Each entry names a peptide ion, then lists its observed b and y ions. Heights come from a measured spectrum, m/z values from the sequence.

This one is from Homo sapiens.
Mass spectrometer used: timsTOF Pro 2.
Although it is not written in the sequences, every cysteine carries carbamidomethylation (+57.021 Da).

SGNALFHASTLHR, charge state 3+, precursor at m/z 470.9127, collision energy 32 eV
484.757; 1000 [y8^2] / 526.310; 263 [y4] / 590.293; 290 [b6] / 613.342; 855 [y5] / 633.839; 763 [y11^2] / 684.379; 145 [y6] / 821.438; 460 [y7] / 968.506; 947 [y8]

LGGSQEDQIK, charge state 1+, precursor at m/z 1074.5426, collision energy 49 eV
388.255; 439 [y3] / 503.282; 1000 [y4] / 687.294; 537 [b7] / 815.353; 549 [b8] / 847.416; 378 [y7] / 904.437; 244 [y8] / 928.437; 305 [b9]

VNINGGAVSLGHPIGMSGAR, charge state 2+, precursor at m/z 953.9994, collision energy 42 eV
214.119; 1000 [b2] / 327.203; 347 [b3] / 521.250; 551 [y5] / 578.271; 582 [y6] / 626.326; 684 [b7] / 788.408; 612 [y8] / 925.467; 428 [y9] / 925.510; 102 [b10] / 982.489; 704 [y10] / 1182.605; 439 [y12]
1281.673; 92 [y13] / 1409.732; 469 [y15] / 1466.753; 418 [y16]

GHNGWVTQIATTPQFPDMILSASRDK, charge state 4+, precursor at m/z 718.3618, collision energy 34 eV
497.249; 1000 [b9^2] / 505.273; 371 [y4] / 583.291; 269 [b11^2] / 616.819; 349 [y11^2] / 651.300; 543 [b6] / 663.342; 149 [y6] / 690.353; 349 [y12^2] / 776.426; 292 [y7] / 802.909; 326 [y14^2] / 853.433; 457 [y15^2]
880.406; 354 [b8] / 889.510; 371 [y8] / 903.956; 297 [y16^2] / 1020.551; 57 [y9] / 1064.527; 309 [b10] / 1232.630; 406 [y11] / 1604.810; 286 [y14]

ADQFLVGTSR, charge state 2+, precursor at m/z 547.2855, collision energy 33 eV
315.130; 414 [b3] / 363.199; 379 [y3] / 420.220; 517 [y4] / 462.198; 379 [b4] / 519.289; 685 [y5] / 575.282; 167 [b5] / 632.373; 1000 [y6] / 779.441; 655 [y7] / 907.500; 227 [y8] / 1022.527; 108 [y9]

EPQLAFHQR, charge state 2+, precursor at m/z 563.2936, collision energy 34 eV
303.178; 770 [y2] / 440.236; 236 [y3] / 539.282; 52 [b5] / 587.305; 374 [y4] / 658.342; 1000 [y5] / 771.426; 644 [y6] / 899.485; 236 [y7]

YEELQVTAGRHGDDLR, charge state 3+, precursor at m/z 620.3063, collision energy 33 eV
288.203; 794 [y2] / 293.113; 265 [b2] / 403.230; 328 [y3] / 422.156; 233 [b3] / 498.752; 462 [y9^2] / 535.240; 308 [b4] / 549.276; 474 [y10^2] / 574.291; 372 [b10^2] / 598.810; 593 [y11^2] / 642.820; 292 [b11^2]
662.839; 348 [y12^2] / 663.298; 202 [b5] / 712.337; 300 [y6] / 719.381; 162 [y13^2] / 728.844; 221 [b13^2] / 762.367; 123 [b6] / 783.903; 1000 [y14^2] / 786.358; 518 [b14^2] / 848.424; 573 [y15^2] / 925.460; 142 [y8]

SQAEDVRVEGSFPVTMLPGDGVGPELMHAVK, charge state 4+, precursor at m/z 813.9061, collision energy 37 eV
216.098; 917 [b2] / 287.135; 727 [b3] / 393.691; 538 [b7^2] / 454.277; 576 [y4] / 462.752; 674 [y8^2] / 491.263; 1000 [y9^2] / 536.257; 394 [b10^2] / 569.308; 439 [y11^2] / 579.773; 651 [b11^2] / 585.318; 341 [y5]
626.821; 273 [y12^2] / 630.273; 174 [b6] / 653.307; 651 [b12^2] / 698.402; 379 [y6] / 701.833; 568 [b13^2] / 703.858; 697 [y14^2] / 751.368; 583 [b14^2] / 760.401; 568 [y15^2] / 786.374; 538 [b7] / 827.444; 561 [y7]
867.412; 462 [b16^2] / 876.445; 379 [y17^2] / 885.442; 182 [b8] / 924.497; 424 [y8] / 974.505; 402 [y19^2] / 981.519; 318 [y9] / 1014.485; 333 [b9] / 1080.587; 356 [y10] / 1136.549; 667 [b22^2] / 1137.609; 258 [y11]
1158.539; 220 [b11] / 1305.607; 288 [b12] / 1309.657; 341 [y13] / 1312.172; 326 [y25^2] / 1406.710; 341 [y14]